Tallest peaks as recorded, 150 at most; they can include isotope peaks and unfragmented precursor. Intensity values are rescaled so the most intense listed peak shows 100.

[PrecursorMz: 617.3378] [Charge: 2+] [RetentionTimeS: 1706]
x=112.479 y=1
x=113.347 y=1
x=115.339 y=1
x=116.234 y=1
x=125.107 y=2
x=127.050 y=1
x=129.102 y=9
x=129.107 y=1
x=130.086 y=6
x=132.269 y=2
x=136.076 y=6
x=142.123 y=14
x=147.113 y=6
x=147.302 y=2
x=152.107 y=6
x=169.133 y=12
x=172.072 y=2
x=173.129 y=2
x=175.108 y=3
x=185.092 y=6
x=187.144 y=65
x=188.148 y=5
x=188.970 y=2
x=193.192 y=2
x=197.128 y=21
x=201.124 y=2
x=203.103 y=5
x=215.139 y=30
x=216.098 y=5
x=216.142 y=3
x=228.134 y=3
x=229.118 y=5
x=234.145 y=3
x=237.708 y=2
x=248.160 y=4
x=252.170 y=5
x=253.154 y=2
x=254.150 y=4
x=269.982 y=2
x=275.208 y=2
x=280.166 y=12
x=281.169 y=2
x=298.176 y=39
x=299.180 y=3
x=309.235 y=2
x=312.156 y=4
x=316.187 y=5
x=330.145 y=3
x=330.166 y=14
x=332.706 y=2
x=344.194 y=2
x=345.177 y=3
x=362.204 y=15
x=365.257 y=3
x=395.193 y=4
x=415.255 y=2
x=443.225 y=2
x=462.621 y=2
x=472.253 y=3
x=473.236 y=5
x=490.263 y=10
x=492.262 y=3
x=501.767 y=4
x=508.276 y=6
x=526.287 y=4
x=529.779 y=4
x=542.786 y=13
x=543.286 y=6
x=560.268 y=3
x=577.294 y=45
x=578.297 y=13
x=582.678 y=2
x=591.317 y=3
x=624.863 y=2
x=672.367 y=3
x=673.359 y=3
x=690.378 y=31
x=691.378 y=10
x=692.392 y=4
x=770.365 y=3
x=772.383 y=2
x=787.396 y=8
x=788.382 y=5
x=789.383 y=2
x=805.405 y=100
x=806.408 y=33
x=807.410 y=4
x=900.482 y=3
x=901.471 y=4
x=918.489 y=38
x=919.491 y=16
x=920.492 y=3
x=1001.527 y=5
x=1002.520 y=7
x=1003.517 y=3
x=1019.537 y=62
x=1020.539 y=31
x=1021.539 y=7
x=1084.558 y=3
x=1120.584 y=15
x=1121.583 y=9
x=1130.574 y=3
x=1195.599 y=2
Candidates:
#1 LTTLDLSQNTK | confident
Mods: none
Chemical formula: C52H92N14O20
Error: -0.1 ppm
Explained intensity: 81%
Protein: Secretion system C-terminal sorting domain-containing protein (Fjoh_1188, A5FKP5)
Position in protein: 861-871
Species: Flavobacterium johnsoniae
Residues whose order the peaks leave open: none
Ion assignments: y_1-H2O+ (129.102) | y_1-NH3+ (130.086) | y_1+ (147.113) | int(LS-CO) (173.129) | int(TT-CO) (175.108) | int(TT-H2O) (185.092) | a_2+ (187.144) | a_2+ M+1 (188.148) | b_2-H2O+ (197.128) | int(LS) (201.124) | int(TT) (203.103) | b_2+ (215.139) | int(SQ) (216.098) | b_2+ M+1 (216.142) | int(LD) (229.118) | y_2+ (248.160) | b_3-H2O+ (298.176) | b_3-H2O+ M+1 (299.180) | int(TLD-H2O) (312.156) | b_3+ (316.187) | int(TLD) (330.166) | y_3-H2O+ (344.194) | y_3-NH3+ (345.177) | y_3+ (362.204) | int(LSQN) (443.225) | y_4-H2O+ (472.253) | y_4-NH3+ (473.236) | y_4+ (490.263) | b_5-H2O+ (526.287) | y_5-NH3+ (560.268) | y_5+ (577.294) | y_5+ M+1 (578.297) | y_6-H2O+ (672.367) | y_6+ (690.378) | y_6+ M+1 (691.378) | y_7-H2O+ (787.396) | y_7-NH3+ (788.382) | y_7-NH3+ M+1 (789.383) | y_7+ (805.405) | y_7+ M+1 (806.408) | y_7+ M+2 (807.410) | y_8-H2O+ (900.482) | y_8-NH3+ (901.471) | y_8+ (918.489) | y_8+ M+1 (919.491) | y_8+ M+2 (920.492) | y_9-H2O+ (1001.527) | y_9-NH3+ (1002.520) | y_9-NH3+ M+1 (1003.517) | y_9+ (1019.537) | y_9+ M+1 (1020.539) | y_9+ M+2 (1021.539) | y_10+ (1120.584) | y_10+ M+1 (1121.583)

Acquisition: The sample was sourced from Flavobacterium johnsoniae UW101. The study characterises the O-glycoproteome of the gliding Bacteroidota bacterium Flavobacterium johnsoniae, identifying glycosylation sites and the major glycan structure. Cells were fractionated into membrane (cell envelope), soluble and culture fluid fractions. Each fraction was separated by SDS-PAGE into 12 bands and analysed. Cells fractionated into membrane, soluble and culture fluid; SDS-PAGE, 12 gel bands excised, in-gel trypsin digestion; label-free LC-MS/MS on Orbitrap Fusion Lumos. Sample conditions: strain: UW101; extract: SDS-PAGE gel bands, trypsin digest. Peptides were produced with trypsin as the protease. The measurements were made on Orbitrap Fusion Lumos.